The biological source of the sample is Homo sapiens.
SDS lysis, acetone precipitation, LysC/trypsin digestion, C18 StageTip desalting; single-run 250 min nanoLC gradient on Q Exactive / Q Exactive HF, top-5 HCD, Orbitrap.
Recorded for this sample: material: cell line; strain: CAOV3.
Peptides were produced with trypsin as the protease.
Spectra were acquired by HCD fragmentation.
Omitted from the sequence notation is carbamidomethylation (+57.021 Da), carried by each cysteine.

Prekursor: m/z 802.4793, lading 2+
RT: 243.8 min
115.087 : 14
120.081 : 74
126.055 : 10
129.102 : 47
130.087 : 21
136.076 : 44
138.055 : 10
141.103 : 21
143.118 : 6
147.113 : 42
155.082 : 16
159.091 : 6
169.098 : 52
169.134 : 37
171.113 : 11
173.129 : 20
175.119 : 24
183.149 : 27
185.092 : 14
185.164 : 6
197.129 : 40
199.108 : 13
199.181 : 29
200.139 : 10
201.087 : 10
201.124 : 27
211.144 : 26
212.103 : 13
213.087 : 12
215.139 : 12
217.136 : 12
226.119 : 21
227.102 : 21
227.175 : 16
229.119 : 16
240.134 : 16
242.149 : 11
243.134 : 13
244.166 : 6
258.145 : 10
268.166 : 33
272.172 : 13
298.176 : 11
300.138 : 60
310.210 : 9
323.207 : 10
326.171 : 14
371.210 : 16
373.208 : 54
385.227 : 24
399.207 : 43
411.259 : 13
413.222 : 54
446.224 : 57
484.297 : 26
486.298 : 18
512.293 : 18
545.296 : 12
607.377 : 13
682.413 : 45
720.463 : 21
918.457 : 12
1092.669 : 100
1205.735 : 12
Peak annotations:
| m/z | ion |
|---|---|
| 147.113 | y1 +K |
| 373.208 | y3 +PE |
| 486.298 | y4 +L |
| 682.413 | y6 +PV |
| 1092.669 | y10 |
| 197.129 | b2 +VP |
| 268.166 | b3 +A |
| 399.207 | b4 +M |
| 512.293 | b5 +L |
| 129.102 | y1-H2O |
| 130.087 | y1-NH3 |
| 258.145 | y2-H2O |
| 169.134 | a2 |
| 371.210 | a4 |
| 484.297 | a5 |
| 298.176 | int. LPS |
| 300.138 | int. PAM |
| 310.210 | int. LPV |
| 411.259 | int. LPSL |
| 413.222 | int. PAML |
Candidate: VPAMLPSLLPVLPEK
Confidence in the match: very high
Also possible: n/a
Chemical formula: C76H130N16O19S; Theoretical neutral mass: 1602.9419 Da; Bond coverage: 8 of 14; Precursor neutral mass: 1602.944 Da